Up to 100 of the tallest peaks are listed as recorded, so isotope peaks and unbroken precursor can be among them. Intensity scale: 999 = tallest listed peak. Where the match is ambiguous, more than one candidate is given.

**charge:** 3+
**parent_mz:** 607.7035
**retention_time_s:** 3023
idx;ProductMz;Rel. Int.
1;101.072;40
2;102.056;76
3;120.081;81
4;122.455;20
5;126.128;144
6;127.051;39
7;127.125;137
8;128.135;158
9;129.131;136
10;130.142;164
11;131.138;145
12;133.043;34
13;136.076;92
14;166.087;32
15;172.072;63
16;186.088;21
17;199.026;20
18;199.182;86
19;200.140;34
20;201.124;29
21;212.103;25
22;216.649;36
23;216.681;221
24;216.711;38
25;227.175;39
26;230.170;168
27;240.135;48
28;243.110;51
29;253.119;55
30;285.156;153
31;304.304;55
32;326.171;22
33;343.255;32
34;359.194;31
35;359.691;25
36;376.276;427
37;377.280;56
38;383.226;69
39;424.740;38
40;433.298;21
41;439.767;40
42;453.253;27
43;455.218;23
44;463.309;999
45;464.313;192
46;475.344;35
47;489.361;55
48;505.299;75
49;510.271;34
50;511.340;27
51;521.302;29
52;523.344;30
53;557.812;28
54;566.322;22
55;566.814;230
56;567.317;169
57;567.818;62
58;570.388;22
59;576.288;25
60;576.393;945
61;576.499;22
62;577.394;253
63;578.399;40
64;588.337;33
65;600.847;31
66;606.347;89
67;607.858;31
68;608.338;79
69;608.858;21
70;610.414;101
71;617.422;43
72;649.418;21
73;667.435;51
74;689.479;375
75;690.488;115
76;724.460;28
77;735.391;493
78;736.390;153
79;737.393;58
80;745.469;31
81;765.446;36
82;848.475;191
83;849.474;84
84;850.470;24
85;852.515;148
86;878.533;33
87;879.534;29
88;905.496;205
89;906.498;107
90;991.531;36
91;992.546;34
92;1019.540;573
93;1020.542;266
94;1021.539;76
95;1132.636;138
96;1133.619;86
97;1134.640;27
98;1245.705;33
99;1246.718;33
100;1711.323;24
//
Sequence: [TMT6plex]-FQTELGNLLISK[TMT6plex]
Posterior probability: 99%
PTMs: a TMT 6/10/11-plex tag on the N-terminus and a TMT 6/10/11-plex tag on K12; Formula: C78[13C]8H143N17[15N]2O23; Monoisotopic mass: 1820.0813 Da; Precursor error: +4.0 ppm; Share of listed intensity explained: 71%; Bond coverage: 9 of 11; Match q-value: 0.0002; Taxon: Rattus norvegicus; Neutral mass: 1820.089 Da
Peak annotations: y_1 = 376.276 | y_2 = 463.309 | y_3 = 576.393 | y_4 = 689.479 | b_2 = 505.299 | b_4 = 735.391 | b_5 = 848.475 | b_6 = 905.496 | b_7 = 1019.540 | b_9 = 1245.705 | b_3-H2O = 588.337 | internal GN = 172.072 | internal LL-CO = 199.182 | internal IS = 201.124 | internal LL = 227.175 | internal LGN = 285.156 | Imm-Q = 101.072 | Imm-E = 102.056 | Imm-F = 120.081 | tag ion = 230.170 | reporter = 126.128 | reporter = 127.125 | reporter = 128.135 | reporter = 129.131 | reporter = 130.142 | reporter = 131.138 | y_1 iso1 = 377.280 | y_2 iso1 = 464.313 | y_3 iso1 = 577.394 | y_3 iso2 = 578.399 | y_4 iso1 = 690.488 | b_4 iso1 = 736.390 | b_4 iso2 = 737.393 | b_5 iso1 = 849.474 | b_5 iso2 = 850.470 | b_6 iso1 = 906.498 | b_7 iso1 = 1020.542 | b_7 iso2 = 1021.539 | b_9 iso1 = 1246.718

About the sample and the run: Organism of origin: Rattus norvegicus. Experimental condition: material: adenohypophysis; multiplexed conditions: negative control and GnRH (gonadorelin) treated. Cleaved with trypsin. Which instrument and fragmentation? Q Exactive HF and HCD.